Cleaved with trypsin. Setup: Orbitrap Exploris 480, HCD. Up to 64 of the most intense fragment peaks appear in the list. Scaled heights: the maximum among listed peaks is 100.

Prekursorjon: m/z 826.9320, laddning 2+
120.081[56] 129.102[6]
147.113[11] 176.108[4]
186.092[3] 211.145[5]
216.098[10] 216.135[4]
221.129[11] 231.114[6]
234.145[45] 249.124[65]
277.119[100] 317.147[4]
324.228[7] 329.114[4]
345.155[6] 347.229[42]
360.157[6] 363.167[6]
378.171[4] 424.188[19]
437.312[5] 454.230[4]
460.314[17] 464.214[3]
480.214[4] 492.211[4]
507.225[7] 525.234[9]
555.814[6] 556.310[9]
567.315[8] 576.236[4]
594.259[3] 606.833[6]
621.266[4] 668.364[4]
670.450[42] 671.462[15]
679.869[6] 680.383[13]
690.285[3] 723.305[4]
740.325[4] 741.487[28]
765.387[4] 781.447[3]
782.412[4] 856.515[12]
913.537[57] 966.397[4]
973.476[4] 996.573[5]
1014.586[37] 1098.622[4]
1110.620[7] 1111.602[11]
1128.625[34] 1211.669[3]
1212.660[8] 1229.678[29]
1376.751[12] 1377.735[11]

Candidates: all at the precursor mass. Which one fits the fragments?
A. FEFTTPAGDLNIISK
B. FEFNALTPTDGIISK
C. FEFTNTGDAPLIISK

Answer: C
For the b and y ions, the match counts are 10 for A, 8 for B and 16 for C.

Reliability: very high, 99%
Labelled peaks:
m/z 120.081: immonium F
m/z 129.102: y1-H2O
m/z 147.113: y1
m/z 211.145: int PL
m/z 216.098: int TN
m/z 216.135: y2-H2O
m/z 234.145: y2
m/z 249.124: a2
m/z 277.119: b2
m/z 317.147: int TNT
m/z 324.228: int PLI
m/z 345.155: int FTN-H2O
m/z 347.229: y3
m/z 363.167: int FTN
m/z 424.188: b3
m/z 437.312: int PLII
m/z 460.314: y4
m/z 464.214: int FTNT
m/z 492.211: int EFTN
m/z 507.225: b4-H2O
m/z 525.234: b4
m/z 555.814: y11-H2O++
m/z 556.310: y11-NH3++
m/z 606.833: y12-NH3++
m/z 621.266: b5-H2O
m/z 670.450: y6
m/z 679.869: y13-H2O++
m/z 723.305: b6-NH3
m/z 740.325: b6
m/z 741.487: y7
m/z 856.515: y8
m/z 913.537: y9
m/z 996.573: y10-H2O
m/z 1014.586: y10
m/z 1110.620: y11-H2O
m/z 1111.602: y11-NH3
m/z 1128.625: y11
m/z 1211.669: y12-H2O
m/z 1212.660: y12-NH3
m/z 1229.678: y12
m/z 1376.751: y13